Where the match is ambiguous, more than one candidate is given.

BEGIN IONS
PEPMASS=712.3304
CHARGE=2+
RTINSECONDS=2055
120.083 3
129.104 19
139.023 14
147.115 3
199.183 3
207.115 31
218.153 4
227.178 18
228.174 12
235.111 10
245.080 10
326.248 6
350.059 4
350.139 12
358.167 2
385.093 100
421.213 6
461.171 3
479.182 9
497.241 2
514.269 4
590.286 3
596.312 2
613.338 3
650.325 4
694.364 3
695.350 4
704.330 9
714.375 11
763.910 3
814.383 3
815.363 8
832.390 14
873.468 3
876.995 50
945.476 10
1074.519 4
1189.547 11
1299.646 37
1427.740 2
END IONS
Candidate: SFDEIQNNEEAK (prob. 0.99)
PTMs: none | Molecular formula: C59H90N16O25 | Calculated monoisotopic mass: 1422.6263 Da | Error: +14.0 ppm | Backbone bonds with an ion: 8 of 11 | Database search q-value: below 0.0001 | Species: Leuconostoc gelidum | Precursor neutral mass: 1422.646 Da | Stretches of unproven order: S1-F2, N8-E10
Fragment assignments: {"y1": 147.115, "y2": 218.153, "y5": 590.286, "y6": 704.330, "y7": 832.390, "y8": 945.476, "y9": 1074.519, "y10": 1189.547, "b2": 235.111, "b3": 350.139, "b4": 479.182, "y1-18": 129.104, "y7-18": 814.383, "y7-17": 815.363, "b4-18": 461.171, "a2": 207.115, "internal-DEI": 358.167, "immonium F": 120.083}

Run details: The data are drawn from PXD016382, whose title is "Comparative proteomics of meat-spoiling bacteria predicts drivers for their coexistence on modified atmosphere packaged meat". Sample details: material: bacterial cells; medium: meat simulation medium; time: exponential growth phase. Peptides were generated by digestion with trypsin. Acquisition: HCD on Q Exactive HF-X.